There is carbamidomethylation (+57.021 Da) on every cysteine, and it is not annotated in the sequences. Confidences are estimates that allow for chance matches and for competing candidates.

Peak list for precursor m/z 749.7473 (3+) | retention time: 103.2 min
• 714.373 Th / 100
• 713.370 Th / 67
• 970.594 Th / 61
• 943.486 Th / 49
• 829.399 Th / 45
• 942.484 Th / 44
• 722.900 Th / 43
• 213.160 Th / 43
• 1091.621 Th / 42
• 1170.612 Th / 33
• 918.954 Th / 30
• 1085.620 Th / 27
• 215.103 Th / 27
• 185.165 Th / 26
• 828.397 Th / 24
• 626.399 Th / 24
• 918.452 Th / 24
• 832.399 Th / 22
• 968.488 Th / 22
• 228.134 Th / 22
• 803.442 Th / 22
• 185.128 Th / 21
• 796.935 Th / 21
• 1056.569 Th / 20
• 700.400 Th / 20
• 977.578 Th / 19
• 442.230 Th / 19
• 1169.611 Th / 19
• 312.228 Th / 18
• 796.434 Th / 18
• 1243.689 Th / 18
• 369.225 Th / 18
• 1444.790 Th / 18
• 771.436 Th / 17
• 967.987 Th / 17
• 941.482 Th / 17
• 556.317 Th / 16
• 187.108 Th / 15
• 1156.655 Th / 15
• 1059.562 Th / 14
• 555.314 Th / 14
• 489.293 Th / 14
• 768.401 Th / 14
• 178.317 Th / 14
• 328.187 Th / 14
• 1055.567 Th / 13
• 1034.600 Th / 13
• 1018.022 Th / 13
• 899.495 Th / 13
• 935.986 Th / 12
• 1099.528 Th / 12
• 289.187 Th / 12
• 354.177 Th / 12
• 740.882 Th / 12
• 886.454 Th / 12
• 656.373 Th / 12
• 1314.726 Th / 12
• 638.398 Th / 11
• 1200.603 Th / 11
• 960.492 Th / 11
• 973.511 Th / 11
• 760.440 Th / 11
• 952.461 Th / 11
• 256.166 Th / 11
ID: unassigned
Observed mass: 2246.220 Da

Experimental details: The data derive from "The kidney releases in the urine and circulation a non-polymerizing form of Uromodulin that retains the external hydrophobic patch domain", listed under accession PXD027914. The sample: organism: Homo sapiens; method: Orbitrap Fusion Lumos, trypsin digest, EThcD. Proteins were subjected to digestion with trypsin. Which fragmentation method? HCD.